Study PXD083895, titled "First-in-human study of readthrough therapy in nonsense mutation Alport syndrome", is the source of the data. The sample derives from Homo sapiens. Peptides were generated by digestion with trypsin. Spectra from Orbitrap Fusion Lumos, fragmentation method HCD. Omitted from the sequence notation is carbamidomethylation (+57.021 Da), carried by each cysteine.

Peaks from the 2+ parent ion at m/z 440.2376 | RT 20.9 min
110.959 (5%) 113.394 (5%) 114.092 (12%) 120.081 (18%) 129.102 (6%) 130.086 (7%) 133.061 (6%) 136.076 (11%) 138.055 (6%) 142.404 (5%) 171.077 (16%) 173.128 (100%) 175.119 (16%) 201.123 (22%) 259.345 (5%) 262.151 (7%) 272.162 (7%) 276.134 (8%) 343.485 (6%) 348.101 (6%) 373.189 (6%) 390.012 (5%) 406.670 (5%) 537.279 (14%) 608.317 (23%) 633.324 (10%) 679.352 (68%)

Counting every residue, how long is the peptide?
It has 8 residues.

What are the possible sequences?
SIAAFQSR, probability 0.99

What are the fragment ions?
175.119 [y1 +R]; 262.151 [y2 +S]; 537.279 [y4 +FQ]; 608.317 [y5 +A]; 679.352 [y6 +A]; 201.123 [b2 +SI]; 272.162 [b3 +A]; 173.128 [a2]; 276.134 [internal FQ]; 120.081 [immonium F]

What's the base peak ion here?
m/z 173.128 is assigned as a2, that is, the first 2 residues (SI), charge 1+, minus CO.

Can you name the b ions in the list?
b2 and b3.

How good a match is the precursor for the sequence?
The calculated m/z comes out at 440.2378, for an error of -0.4 ppm.